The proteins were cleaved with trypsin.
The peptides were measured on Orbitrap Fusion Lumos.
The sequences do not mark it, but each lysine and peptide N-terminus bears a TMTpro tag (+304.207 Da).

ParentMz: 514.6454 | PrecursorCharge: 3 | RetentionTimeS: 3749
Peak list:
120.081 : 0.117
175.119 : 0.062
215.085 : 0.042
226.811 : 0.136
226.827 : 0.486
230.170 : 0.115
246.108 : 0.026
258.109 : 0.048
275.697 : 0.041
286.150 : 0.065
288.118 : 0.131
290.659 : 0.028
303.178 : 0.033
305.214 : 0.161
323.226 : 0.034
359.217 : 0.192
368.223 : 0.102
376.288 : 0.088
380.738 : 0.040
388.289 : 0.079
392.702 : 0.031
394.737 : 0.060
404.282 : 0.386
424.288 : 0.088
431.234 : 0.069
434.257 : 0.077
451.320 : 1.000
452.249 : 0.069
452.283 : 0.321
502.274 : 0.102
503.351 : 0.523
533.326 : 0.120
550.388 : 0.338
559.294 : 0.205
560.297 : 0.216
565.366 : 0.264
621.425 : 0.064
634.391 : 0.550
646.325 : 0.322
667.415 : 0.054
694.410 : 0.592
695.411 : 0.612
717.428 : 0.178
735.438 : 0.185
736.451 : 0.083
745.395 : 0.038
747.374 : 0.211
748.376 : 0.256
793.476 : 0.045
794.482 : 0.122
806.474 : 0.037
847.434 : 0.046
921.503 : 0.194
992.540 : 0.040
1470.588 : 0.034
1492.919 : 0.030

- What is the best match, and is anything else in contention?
  VVMTADAVK (prob. 99%)

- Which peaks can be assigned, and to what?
  internal-ADA: 258.109
y2^2: 275.697
internal-TAD: 288.118
cleaved tag: 305.214
a1: 376.288
b1: 404.282
y1: 451.320
b2: 503.351
y2: 550.388
y3: 621.425
b3: 634.391
b4-H2O: 717.428
b4: 735.438
y4: 736.451
b5: 806.474
b6: 921.503
b7: 992.540
Probable second peptide in the scan: FLEVTSGAQQR [z=3] - y1 175.119, y2 303.178, y3 431.234, y4 502.274, y5 559.294, b2 565.366, y6 646.325, b3 694.410, y7 747.374, b4 793.476